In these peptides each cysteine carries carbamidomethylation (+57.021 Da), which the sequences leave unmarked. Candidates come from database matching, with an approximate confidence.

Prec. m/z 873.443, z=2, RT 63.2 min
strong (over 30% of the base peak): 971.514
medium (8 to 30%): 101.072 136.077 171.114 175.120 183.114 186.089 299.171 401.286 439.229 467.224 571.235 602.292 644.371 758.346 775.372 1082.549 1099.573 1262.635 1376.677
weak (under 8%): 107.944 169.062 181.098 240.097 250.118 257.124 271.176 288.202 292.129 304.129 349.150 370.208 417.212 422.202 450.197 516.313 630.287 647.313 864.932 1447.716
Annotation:
| m/z | ion |
|---|---|
| 175.12 | y1 +R |
| 288.20 | y2 +L |
| 401.29 | y3 +I |
| 516.31 | y4 +D |
| 644.37 | y5 +Q |
| 971.51 | y8 +PTE |
| 1099.57 | y9 +Q |
| 1262.64 | y10 +Y |
| 1376.68 | y11 +N |
| 1447.72 | y12 +A |
| 171.11 | b2 +LG |
| 299.17 | b3 +Q |
| 370.21 | b4 +A |
| 647.31 | b6 +NY |
| 775.37 | b7 +Q |
| 1082.55 | y9-NH3 |
| 467.22 | b5-NH3 |
| 630.29 | b6-NH3 |
| 758.35 | b7-NH3 |
| 271.18 | a3 |
| 864.93 | p-NH3²⁺ |
| 186.09 | int(GQ) |
| 257.12 | int(GQA) |
| 292.13 | int(YQ) |
| 349.15 | int(ANY) |
| 571.24 | int(PTEQD) |
| 101.07 | imm(Q) |
| 136.08 | imm(Y) |
Likeliest peptide: LGQANYQPTEQDILR
Probability: 0.99
Formula: C75H120N22O26
Calculated mass: 1744.8744 Da
Share of listed intensity explained: 84%
Bond coverage: 11 of 14
Protein match: Guanine nucleotide-binding protein G(O), alpha subunit, putative (Bma-goa-1, A0A4E9FNQ2)
Species: Brugia malayi
Measured neutral mass: 1744.871 Da

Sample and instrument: Species: Brugia malayi. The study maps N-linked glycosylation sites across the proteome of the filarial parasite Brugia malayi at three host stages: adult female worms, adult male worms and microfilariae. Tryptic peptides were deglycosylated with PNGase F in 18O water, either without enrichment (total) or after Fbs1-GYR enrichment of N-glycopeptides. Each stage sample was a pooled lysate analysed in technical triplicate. Recorded for this sample: material: microfilariae; time: microfilariae; treatment: PNGase F deglycosylation in 18O water; extract: total tryptic peptides (no enrichment). Proteolysis was carried out with trypsin. Note that the data were acquired on Q Exactive with HCD fragmentation.